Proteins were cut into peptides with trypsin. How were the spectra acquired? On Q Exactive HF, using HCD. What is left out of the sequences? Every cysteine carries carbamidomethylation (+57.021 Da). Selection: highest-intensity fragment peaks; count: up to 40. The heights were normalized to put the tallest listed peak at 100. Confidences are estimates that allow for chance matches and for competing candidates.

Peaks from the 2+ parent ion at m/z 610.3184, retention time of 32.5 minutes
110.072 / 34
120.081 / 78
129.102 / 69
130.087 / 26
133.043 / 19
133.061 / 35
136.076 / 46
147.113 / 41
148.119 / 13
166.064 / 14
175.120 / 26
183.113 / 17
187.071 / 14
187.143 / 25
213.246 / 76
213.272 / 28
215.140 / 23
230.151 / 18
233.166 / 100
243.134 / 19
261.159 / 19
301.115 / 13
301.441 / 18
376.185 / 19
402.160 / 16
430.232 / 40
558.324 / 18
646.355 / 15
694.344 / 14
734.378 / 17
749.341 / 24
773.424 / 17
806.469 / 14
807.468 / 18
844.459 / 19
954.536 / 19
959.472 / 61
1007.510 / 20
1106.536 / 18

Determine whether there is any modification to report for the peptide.
The answer is no.

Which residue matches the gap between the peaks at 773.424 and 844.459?
Gap 71.035: alanine (A), residue mass 71.037.

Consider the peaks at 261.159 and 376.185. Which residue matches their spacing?
gap=115.026; residue=aspartate (D); residue mass=115.027

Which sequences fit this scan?
1) IFDANTKPSLN	very strong, 99%

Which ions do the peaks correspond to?
  233.166 a2
  120.081 immonium F
  959.472 y9
  430.232 y4
  133.061 y1
  261.159 b2
  844.459 y8
  376.185 b3
  558.324 y5
  1106.536 y10
  773.424 y7
  402.160 int(DANT)
  301.115 int(DAN)